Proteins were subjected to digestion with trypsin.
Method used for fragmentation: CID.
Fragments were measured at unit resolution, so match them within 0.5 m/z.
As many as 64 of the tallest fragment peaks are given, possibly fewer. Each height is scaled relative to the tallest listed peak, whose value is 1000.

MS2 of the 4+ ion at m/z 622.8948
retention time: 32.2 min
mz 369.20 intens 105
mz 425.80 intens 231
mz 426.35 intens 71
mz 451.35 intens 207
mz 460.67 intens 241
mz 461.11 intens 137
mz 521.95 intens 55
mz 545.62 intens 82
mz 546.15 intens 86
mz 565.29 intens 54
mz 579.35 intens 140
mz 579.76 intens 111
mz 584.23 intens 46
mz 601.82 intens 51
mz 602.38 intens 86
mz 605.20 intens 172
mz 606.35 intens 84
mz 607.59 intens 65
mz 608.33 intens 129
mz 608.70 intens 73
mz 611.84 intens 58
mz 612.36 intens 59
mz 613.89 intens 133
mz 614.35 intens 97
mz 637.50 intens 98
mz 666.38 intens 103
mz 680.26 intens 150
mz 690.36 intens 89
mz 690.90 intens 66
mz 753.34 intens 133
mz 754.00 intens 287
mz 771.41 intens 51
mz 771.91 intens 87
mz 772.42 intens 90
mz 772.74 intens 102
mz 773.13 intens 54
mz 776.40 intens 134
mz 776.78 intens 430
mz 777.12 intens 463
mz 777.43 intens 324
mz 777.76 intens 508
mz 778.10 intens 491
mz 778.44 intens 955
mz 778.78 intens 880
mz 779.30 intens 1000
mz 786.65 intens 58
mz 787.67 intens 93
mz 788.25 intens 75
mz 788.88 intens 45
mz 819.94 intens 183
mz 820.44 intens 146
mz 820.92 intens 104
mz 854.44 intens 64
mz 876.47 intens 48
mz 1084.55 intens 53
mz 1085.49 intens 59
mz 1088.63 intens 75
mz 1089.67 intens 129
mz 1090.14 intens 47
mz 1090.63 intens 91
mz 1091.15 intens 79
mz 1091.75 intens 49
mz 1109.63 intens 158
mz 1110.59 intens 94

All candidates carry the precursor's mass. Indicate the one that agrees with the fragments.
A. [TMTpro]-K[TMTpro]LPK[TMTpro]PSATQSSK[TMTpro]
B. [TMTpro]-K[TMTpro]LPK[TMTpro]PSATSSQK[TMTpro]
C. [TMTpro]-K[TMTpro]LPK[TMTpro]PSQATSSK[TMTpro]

Which one? B, [TMTpro]-K[TMTpro]LPK[TMTpro]PSATSSQK[TMTpro]. Matched b and y ions: 16 for A, 19 for B and 12 for C.

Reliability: very high
Assigned peaks:
369.20: b1^2
425.80: b2^2
451.35: y1
579.35: y2
666.38: y3
753.34: y4
771.41: y9^2
819.94: y10^2
854.44: y5
876.47: y11^2
1109.63: y8
1110.59: y8 13C